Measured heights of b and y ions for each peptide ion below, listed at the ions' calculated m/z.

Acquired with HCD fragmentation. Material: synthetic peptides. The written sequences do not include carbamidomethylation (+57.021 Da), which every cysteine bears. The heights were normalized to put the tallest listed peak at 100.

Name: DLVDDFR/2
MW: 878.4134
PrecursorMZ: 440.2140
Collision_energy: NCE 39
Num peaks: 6
175.119 18 y(1)
229.118 13 b(2)
322.187 100 y(2)
437.214 13 y(3)
552.241 13 y(4)
651.310 18 y(5)

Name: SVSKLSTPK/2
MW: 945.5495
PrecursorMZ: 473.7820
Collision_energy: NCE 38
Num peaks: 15
147.113 52 y(1)
187.108 40 b(2)
244.166 100 y(2)
274.140 3 b(3)
337.216 5 y(6)^2+
345.213 18 y(3)
380.732 13 y(7)^2+
430.266 13 y(8)^2+
432.245 19 y(4)
515.319 10 b(5)
545.329 49 y(5)
602.351 3 b(6)
673.424 17 y(6)
703.398 6 b(7)
760.456 71 y(7)

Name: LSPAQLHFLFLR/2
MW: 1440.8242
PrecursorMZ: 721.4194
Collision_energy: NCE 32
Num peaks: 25
175.119 9 y(1)
201.123 5 b(2)
288.203 3 y(2)
369.213 2 b(4)
416.745 5 y(6)^2+
435.271 7 y(3)
473.287 3 y(7)^2+
497.272 3 b(5)
537.316 6 y(8)^2+
548.355 10 y(4)
572.835 13 y(9)^2+
577.821 2 b(10)^2+
610.356 1 b(6)
621.361 100 y(10)^2+
664.877 25 y(11)^2+
695.424 26 y(5)
747.415 2 b(7)
832.483 52 y(6)
894.483 2 b(8)
945.567 31 y(7)
1073.625 18 y(8)
1144.663 13 y(9)
1154.636 1 b(10)
1241.715 18 y(10)
1328.747 1 y(11)

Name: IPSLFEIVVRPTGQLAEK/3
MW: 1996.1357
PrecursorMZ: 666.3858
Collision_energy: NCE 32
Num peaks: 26
147.113 14 y(1)
211.144 14 b(2)
276.155 11 y(2)
298.176 20 b(3)
347.193 10 y(3)
411.260 2 b(4)
460.277 4 y(4)
500.283 2 y(9)^2+
549.817 5 y(10)^2+
558.329 1 b(5)
599.351 12 y(11)^2+
645.357 2 y(6)
655.893 20 y(12)^2+
687.371 5 b(6)
720.414 39 y(13)^2+
769.440 4 b(14)^2+
793.949 72 y(14)^2+
843.457 10 y(8)
850.491 46 y(15)^2+
894.007 100 y(16)^2+
942.533 45 y(17)^2+
999.558 5 y(9)
1098.627 6 y(10)
1197.695 6 y(11)
1310.779 4 y(12)
1439.822 2 y(13)

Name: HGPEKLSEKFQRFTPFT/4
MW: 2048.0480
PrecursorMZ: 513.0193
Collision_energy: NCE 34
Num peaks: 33
120.066 100 y(1)
195.088 43 b(2)
267.134 5 y(2)
275.143 3 b(5)^2+
331.685 20 b(6)^2+
364.187 5 y(3)
375.201 2 b(7)^2+
384.706 2 y(6)^2+
385.205 1 b(10)^3+
421.183 25 b(4)
465.234 1 y(4)
479.925 8 b(12)^3+
503.769 12 b(9)^2+
528.948 9 b(13)^3+
543.631 2 y(13)^3+
549.278 25 b(5)
562.630 82 b(14)^3+
577.304 4 b(10)^2+
586.317 5 y(9)^2+
594.981 23 b(15)^3+
638.004 1 y(16)^3+
641.333 1 b(11)^2+
644.004 7 b(16)^3+
662.362 5 b(6)
694.354 1 y(11)^2+
719.383 1 b(12)^2+
749.394 3 b(7)
792.918 3 b(13)^2+
814.943 2 y(13)^2+
843.442 9 b(14)^2+
878.437 3 b(8)
879.465 1 y(14)^2+
896.462 4 y(7)

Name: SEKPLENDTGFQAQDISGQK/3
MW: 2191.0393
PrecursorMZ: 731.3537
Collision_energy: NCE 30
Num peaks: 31
147.113 13 y(1)
217.082 15 b(2)
275.171 3 y(2)
332.193 18 y(3)
388.201 3 y(7)^2+
419.225 51 y(4)
487.749 5 y(9)^2+
507.741 4 b(9)^2+
532.309 19 y(5)
536.251 6 b(10)^2+
561.283 7 y(10)^2+
609.786 4 b(11)^2+
640.318 3 y(12)^2+
647.336 39 y(6)
673.815 3 b(12)^2+
709.333 4 b(13)^2+
775.394 49 y(7)
798.399 14 b(7)
819.374 3 y(15)^2+
846.432 100 y(8)
913.426 6 b(8)
959.445 7 b(18)^2+
974.490 33 y(9)
988.490 7 y(18)^2+
1014.474 5 b(9)
1071.495 22 b(10)
1121.559 11 y(10)
1178.580 12 y(11)
1218.564 9 b(11)
1279.628 3 y(12)
1346.622 4 b(12)

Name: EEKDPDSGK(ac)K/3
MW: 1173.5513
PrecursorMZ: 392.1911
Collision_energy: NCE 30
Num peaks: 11
147.113 17 y(1)
231.140 13 y(4)^2+
317.218 26 y(2)
337.179 8 y(6)^2+
374.240 48 y(3)
458.740 6 y(8)^2+
461.272 100 y(4)
502.214 2 b(4)
576.299 21 y(5)
673.352 12 y(6)
788.378 4 y(7)

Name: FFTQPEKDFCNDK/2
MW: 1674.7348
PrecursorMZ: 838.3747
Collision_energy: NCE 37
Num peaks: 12
147.113 17 y(1)
262.140 14 y(2)
295.144 75 b(2)
376.183 16 y(3)
396.192 25 b(3)
536.213 34 y(4)
576.753 22 y(9)^2+
683.282 38 y(5)
798.309 35 y(6)
926.404 34 y(7)
1055.446 14 y(8)
1152.499 100 y(9)

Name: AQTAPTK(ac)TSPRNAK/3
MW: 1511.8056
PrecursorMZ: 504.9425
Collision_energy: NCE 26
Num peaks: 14
200.103 26 b(2)
301.151 5 b(3)
372.188 1 b(4)
472.270 2 y(8)^2+
522.793 3 y(9)^2+
571.320 100 y(10)^2+
585.347 2 y(5)
606.838 32 y(11)^2+
657.362 89 y(12)^2+
672.379 3 y(6)
773.426 4 y(7)
943.532 1 y(8)
1044.580 1 y(9)
1141.632 3 y(10)